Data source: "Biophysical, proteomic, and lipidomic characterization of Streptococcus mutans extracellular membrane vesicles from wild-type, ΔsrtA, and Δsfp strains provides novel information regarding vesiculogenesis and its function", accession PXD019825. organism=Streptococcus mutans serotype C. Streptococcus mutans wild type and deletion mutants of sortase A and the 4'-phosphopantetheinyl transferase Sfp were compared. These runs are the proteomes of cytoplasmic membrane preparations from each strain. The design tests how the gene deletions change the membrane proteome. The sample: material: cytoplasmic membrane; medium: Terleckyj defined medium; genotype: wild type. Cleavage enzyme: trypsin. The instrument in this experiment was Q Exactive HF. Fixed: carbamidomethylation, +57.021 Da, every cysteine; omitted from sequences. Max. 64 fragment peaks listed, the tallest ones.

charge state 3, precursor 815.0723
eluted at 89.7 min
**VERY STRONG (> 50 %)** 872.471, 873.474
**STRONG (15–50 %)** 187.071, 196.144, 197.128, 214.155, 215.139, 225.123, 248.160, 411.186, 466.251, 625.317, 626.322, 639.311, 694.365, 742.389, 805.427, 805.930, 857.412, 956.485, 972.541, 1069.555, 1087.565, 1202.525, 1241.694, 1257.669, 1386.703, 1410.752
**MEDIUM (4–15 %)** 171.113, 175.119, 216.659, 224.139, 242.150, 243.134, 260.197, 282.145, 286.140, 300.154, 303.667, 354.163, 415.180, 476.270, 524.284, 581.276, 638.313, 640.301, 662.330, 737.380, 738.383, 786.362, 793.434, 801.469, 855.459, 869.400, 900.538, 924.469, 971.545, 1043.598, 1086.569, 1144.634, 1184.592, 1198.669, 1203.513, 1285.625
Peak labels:
y2 +IK: 260.20
y7: 801.47
y8 +V: 900.54
y9 +E[Methyl]: 1043.60
y10 +T: 1144.63
y11 +P: 1241.69
b7: 786.36
b11: 1202.53
b8-H2O: 869.40
Rank 1: KQEEEAATEADPTE[Methyl]VELLADIK, 0.40; or something else, 0.60
Neutral mass: 2442.195 Da